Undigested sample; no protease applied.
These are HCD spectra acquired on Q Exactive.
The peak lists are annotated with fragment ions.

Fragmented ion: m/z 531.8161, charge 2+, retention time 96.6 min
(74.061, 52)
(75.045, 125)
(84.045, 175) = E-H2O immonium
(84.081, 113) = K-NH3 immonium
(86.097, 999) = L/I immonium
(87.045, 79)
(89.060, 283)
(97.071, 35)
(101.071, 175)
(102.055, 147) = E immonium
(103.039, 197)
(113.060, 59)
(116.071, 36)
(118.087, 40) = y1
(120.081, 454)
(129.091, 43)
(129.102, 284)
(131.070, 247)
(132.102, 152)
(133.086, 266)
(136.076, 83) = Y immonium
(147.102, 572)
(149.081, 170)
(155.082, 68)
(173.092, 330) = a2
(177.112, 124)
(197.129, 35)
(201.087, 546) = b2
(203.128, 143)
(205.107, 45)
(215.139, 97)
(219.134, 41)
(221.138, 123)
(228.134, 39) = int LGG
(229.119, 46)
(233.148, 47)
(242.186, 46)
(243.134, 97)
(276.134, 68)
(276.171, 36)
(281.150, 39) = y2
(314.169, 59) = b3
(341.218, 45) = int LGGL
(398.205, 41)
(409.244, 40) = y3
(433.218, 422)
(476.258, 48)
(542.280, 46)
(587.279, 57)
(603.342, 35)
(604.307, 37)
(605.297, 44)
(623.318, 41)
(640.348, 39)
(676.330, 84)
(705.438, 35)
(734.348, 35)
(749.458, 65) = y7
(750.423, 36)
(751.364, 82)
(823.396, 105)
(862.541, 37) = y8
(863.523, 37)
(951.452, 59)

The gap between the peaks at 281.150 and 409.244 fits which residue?
The spacing comes out at 128.094. That corresponds to lysine (K), residue mass 128.095.

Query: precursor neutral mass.
1061.618 Da [(m/z − 1.00728) × 2].

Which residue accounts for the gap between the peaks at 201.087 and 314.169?
The distance between the peaks is 113.082, which fits the residue mass of leucine or isoleucine (L/I), 113.084.

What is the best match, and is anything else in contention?
1. AELGGLLKYV, probable, 95%

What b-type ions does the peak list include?
b2 and b3.